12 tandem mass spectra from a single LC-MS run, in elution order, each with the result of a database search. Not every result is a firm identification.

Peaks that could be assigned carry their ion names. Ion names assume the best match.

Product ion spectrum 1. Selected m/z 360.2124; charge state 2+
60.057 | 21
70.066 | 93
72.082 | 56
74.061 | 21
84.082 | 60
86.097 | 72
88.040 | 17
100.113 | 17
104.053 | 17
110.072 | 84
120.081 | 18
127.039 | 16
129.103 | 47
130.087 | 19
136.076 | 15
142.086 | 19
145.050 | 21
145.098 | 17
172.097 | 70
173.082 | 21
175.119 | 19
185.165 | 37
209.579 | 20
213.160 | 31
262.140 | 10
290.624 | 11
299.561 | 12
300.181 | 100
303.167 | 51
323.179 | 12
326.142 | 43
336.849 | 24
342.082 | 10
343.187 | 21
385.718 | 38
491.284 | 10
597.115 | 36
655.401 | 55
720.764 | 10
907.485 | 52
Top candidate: none found

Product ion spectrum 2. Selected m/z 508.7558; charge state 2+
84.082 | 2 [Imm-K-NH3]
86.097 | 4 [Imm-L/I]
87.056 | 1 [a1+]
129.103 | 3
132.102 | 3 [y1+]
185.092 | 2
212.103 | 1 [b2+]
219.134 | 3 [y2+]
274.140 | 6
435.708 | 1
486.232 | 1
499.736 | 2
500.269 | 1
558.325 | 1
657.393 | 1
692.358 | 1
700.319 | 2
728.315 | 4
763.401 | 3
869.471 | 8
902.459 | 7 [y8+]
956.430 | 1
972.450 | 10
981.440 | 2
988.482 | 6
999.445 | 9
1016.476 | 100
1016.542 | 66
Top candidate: NPNKTENSL, 75%; or something else, 25%

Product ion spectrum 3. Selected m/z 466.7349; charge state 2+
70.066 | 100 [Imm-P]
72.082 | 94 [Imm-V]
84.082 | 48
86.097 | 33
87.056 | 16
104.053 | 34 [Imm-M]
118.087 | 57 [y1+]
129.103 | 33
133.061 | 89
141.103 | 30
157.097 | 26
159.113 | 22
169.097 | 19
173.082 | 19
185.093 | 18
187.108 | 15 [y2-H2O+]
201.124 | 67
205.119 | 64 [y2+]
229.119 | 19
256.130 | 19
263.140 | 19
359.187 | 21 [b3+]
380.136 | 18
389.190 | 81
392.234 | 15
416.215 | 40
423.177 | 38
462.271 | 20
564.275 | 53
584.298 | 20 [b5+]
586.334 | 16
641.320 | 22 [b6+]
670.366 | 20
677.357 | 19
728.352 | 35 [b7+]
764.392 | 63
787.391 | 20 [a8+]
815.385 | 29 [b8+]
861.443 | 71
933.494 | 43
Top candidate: MARPQGSSV, 90%
Elemental formula: C37H65N13O13S
Mass error: +0.7 ppm
Bonds covered: 5 of 8
Source protein: AP-3 complex subunit delta-1 (AP3D1, O14617)
Residues: 976-984
Taxon: Homo sapiens

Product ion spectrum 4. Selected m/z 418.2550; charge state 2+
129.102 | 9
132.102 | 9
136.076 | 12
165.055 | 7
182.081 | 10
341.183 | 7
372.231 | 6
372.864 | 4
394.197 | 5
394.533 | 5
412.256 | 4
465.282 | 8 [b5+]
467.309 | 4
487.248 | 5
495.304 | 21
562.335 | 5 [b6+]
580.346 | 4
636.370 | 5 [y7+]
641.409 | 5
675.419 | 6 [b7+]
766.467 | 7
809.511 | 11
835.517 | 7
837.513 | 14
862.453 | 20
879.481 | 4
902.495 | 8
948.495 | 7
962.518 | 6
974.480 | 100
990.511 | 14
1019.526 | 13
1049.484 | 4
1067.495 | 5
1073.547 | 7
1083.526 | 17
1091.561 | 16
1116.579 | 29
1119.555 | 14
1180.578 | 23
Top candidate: KAPPAPLAA, 90%
Elemental formula: C39H66N10O10
Mass error: -1.1 ppm
Bonds covered: 4 of 8
Source protein: Inner nuclear membrane protein Man1 (LEMD3, Q9Y2U8)
Residues: 171-179
Taxon: Homo sapiens

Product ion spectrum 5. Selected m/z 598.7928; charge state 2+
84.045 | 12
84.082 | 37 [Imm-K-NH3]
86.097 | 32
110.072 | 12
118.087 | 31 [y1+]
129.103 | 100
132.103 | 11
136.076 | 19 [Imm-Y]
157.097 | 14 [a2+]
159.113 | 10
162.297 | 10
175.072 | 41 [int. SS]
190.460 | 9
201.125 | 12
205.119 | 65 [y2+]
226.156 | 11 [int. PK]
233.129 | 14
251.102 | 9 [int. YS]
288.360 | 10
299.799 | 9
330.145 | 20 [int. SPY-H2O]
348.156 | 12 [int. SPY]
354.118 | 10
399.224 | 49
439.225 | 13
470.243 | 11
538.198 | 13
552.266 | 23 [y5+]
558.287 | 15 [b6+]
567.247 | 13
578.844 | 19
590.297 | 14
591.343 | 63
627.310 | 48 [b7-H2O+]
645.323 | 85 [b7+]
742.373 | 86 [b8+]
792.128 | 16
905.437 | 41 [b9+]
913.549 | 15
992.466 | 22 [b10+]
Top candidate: SPKSSASPYSSV, 98%
Elemental formula: C51H81N13O20
Mass error: -0.9 ppm
Bonds covered: 6 of 11
Source protein: Ubiquitin carboxyl-terminal hydrolase 4 (USP4, Q13107)
Residues: 244-255
Taxon: Homo sapiens

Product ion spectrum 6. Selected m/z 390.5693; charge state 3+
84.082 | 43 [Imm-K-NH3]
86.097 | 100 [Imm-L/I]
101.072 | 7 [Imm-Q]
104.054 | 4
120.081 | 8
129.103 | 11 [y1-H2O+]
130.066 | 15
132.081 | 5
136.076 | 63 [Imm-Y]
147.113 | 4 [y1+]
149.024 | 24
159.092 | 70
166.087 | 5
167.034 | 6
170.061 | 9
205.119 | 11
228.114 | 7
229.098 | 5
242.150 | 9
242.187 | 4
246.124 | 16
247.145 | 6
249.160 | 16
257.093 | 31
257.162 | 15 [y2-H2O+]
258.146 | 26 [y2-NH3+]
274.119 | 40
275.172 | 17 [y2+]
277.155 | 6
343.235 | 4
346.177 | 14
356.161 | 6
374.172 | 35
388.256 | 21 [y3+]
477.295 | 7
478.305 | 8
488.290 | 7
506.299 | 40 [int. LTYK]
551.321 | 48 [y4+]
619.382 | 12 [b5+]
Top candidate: ILTYKYLQK, 90%
Elemental formula: C57H92N12O14
Mass error: +0.4 ppm
Bonds covered: 4 of 8
Source protein: Mast/stem cell growth factor receptor Kit (KIT, P10721)
Residues: 542-550
Taxon: Homo sapiens

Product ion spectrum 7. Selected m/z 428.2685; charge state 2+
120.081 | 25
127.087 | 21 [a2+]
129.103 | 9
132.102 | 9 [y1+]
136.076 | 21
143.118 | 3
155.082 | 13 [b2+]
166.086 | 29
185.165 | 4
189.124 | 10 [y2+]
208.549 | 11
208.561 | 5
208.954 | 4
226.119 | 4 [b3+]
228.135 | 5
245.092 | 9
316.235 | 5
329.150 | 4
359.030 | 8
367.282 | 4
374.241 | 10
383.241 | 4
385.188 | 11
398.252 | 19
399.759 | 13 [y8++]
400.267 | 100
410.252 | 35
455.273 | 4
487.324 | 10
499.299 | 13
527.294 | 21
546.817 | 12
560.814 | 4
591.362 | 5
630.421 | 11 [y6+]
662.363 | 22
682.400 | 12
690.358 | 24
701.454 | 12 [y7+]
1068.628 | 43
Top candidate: GPALKTVGL, 85%; or something else, 15%
Elemental formula: C39H70N10O11
Mass error: -0.1 ppm
Bonds covered: 5 of 8
Source protein: Serine/threonine-protein kinase SMG1 (SMG1, Q96Q15)
Residues: 2258-2266
Taxon: Homo sapiens

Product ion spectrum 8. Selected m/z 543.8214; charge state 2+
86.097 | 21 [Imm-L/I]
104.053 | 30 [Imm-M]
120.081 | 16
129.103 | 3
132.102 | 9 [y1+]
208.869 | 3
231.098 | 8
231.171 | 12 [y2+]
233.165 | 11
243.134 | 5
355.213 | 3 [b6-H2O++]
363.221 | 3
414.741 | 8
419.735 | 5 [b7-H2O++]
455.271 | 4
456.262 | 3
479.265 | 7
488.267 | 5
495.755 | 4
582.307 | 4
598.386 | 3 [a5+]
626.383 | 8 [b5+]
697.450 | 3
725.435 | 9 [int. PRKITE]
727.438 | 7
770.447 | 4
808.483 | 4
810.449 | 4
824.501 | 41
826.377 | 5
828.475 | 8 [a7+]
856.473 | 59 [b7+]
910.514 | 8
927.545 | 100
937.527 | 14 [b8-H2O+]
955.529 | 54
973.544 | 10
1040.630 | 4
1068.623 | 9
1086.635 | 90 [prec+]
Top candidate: MPRKITEVL, 85%; or something else, 15%
Elemental formula: C48H87N13O13S
Mass error: +1.4 ppm
Bonds covered: 3 of 8
Source protein: GTP-binding protein 2 (GTPBP2, Q9BX10)
Residues: 152-160
Taxon: Homo sapiens

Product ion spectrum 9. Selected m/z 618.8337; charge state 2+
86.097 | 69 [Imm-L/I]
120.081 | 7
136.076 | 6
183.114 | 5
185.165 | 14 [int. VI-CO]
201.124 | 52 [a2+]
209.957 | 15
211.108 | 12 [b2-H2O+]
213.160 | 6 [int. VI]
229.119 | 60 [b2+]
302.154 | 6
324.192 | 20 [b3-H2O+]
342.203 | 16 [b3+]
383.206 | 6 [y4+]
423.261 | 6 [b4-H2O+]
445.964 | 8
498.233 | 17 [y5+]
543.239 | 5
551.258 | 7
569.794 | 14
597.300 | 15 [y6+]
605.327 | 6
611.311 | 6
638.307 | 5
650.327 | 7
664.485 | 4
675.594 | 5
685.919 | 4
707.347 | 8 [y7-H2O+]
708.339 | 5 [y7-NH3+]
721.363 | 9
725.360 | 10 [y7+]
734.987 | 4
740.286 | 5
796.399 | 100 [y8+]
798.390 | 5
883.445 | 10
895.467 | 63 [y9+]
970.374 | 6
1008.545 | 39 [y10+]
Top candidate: EVIVAQVDHGLG, 99%
Elemental formula: C54H89N15O18
Mass error: +1.5 ppm
Bonds covered: 7 of 11
Source protein: Inverted formin-2 (INF2, Q27J81)
Residues: 536-547
Taxon: Homo sapiens

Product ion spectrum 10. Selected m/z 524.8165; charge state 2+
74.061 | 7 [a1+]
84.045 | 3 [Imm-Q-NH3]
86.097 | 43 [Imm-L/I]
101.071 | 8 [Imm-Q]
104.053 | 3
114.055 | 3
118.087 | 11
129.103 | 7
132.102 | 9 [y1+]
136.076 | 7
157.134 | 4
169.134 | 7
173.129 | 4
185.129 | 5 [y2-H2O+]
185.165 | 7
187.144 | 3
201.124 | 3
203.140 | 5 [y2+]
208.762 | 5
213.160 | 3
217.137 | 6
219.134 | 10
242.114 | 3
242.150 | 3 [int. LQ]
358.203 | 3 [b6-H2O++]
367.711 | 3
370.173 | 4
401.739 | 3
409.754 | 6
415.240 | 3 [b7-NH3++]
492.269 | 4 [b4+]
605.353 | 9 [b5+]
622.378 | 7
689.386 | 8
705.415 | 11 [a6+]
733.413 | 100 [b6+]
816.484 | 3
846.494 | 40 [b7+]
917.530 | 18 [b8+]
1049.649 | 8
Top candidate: TPRHLQLAI, 95%
Elemental formula: C47H81N15O12
Mass error: -0.4 ppm
Bonds covered: 5 of 8

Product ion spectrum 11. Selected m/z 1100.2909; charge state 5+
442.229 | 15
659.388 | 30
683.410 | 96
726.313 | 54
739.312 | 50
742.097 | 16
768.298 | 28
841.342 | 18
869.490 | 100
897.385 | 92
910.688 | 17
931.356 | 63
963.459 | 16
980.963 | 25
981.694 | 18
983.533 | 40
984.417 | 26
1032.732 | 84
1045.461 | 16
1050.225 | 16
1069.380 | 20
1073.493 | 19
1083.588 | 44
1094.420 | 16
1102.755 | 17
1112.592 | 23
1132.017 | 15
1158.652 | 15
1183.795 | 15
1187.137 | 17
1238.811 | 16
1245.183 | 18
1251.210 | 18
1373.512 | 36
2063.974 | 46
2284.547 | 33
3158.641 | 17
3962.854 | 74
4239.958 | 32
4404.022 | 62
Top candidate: unknown

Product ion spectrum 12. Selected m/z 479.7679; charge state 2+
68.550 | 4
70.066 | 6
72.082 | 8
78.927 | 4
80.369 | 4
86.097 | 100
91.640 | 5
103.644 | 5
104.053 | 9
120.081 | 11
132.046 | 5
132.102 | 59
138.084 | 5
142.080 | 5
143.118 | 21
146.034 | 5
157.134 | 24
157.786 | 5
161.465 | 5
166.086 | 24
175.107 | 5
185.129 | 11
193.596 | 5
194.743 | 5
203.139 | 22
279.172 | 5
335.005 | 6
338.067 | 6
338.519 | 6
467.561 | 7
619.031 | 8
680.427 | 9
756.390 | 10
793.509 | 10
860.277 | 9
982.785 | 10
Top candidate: none found

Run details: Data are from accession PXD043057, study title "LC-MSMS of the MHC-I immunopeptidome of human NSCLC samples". The material is from Homo sapiens. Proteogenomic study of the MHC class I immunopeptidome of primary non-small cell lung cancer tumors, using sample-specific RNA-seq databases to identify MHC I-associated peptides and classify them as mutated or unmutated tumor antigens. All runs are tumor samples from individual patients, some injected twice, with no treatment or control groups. Conditions of this sample: material: lung tumor tissue; clinical group: non-small cell lung carcinoma; extract: MHC class I immunoprecipitation (W6/32), eluted peptides. Take into account that no protease digestion was applied to these peptides. Instrument of acquisition: orbitrap.